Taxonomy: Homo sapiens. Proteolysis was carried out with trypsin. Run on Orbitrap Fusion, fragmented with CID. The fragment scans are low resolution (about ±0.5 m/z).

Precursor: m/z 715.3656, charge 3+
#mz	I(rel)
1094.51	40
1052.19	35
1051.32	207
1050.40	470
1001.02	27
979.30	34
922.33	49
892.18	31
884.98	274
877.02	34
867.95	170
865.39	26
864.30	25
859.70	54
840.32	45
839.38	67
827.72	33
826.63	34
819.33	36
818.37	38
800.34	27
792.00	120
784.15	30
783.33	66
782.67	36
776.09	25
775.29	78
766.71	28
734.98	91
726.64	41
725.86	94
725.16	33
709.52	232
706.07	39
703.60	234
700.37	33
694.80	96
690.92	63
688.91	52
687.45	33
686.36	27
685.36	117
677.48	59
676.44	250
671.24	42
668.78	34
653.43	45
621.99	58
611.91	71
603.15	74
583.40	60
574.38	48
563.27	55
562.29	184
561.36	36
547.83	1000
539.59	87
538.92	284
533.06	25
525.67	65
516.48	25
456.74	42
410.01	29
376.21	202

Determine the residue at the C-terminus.
Lysine, K.

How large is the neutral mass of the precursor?
A neutral mass of 2143.075 Da follows from (m/z − 1.00728) × 3.

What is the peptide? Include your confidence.
DFHYIVFGAPGTYNWK[TMT6plex] (confidence 0.99)

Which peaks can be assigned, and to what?
376.21 is y1, 525.67 is b9++, 547.83 is y7++, 562.29 is y2, 583.40 is y8++, 611.91 is y9++, 676.44 is y3 or y10-H2O++, 685.36 is y10++, 709.52 is p-H2O+++, 725.86 is b13-H2O++ or y11-H2O++, 734.98 is y11++ or b13++, 775.29 is b6, 792.00 is b14++, 839.38 is y4, 840.32 is y4 isotope, 884.98 is b15++, 922.33 is b7, 1050.40 is b9, 1051.32 is b9 isotope, 1094.51 is y7